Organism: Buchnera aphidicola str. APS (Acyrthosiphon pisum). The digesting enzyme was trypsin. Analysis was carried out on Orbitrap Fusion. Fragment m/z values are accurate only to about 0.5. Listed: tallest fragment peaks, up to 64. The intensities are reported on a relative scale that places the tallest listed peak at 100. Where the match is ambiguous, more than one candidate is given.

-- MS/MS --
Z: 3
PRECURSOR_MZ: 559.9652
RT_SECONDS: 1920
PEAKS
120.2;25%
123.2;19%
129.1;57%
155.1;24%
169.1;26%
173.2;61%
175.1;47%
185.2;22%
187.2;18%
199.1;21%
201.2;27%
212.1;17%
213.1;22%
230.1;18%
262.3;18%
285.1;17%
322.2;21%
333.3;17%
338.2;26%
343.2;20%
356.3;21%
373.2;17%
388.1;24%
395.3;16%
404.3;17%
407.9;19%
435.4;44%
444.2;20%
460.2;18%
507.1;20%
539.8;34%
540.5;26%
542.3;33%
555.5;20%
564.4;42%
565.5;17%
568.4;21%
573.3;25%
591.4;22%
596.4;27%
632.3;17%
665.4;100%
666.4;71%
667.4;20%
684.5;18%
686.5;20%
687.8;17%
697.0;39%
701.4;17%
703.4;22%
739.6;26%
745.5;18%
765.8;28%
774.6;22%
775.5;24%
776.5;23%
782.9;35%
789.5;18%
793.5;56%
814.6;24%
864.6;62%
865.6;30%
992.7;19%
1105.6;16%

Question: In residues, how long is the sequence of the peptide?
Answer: Residues: 14.

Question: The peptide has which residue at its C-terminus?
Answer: Arginine (R).

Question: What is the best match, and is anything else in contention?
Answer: LSDKELQAQTELFR
Est. probability: 99%
Runners-up: n/a

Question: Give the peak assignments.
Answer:
120.2,Imm-F
173.2,a2
175.1,y1
201.2,b2
322.2,y2
333.3,y5++
407.9,b7++
435.4,y3
444.2,b4
564.4,y4
565.5,y4 isotope
573.3,b5
665.4,y5
686.5,b6
739.6,y12++
775.5,y6-H2O
782.9,y13++
793.5,y6
814.6,b7
864.6,y7
865.6,y7 isotope
992.7,y8
1105.6,y9

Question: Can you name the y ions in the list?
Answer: y1, y2, y3, y4, y5, y6, y7, y8, y9, y12 and y13.

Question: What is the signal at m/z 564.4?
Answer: m/z 564.4: y4, the last 4 residues (ELFR), charge 1+.